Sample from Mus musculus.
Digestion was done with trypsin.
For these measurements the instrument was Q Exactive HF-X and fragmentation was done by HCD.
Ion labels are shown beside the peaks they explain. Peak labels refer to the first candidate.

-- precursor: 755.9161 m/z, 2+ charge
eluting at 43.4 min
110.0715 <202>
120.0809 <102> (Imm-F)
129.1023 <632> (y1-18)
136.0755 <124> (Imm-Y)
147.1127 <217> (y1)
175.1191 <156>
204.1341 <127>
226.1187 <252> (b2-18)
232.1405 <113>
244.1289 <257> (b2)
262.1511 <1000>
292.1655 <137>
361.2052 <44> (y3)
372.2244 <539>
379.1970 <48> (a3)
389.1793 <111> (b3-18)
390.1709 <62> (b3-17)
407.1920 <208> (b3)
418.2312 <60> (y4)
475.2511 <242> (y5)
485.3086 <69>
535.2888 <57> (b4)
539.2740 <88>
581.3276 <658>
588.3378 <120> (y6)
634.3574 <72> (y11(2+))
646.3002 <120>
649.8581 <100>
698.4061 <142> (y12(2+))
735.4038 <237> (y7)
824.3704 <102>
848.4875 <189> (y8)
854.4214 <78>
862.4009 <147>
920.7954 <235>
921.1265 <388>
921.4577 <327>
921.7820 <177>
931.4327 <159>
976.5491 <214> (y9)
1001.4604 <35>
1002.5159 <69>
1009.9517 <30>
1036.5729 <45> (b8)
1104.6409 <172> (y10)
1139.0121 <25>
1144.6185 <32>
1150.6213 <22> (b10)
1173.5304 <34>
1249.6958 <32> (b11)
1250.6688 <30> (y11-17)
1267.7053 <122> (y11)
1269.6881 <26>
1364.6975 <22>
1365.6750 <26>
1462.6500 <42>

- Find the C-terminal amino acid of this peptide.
  K, lysine.

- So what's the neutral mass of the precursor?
  1509.818 Da, from (m/z − 1.00728) × 2.

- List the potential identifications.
  DKYKQIFLGGVDK [99%]

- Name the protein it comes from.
  ADP/ATP translocase 2 (Slc25a5, P51881), residues 93 to 105.

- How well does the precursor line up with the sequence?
  Calculated m/z 755.9168 implies an error of -1.0 ppm.

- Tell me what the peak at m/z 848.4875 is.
  The m/z 848.4875 peak is y8, meaning the last 8 residues (IFLGGVDK), charge 1+.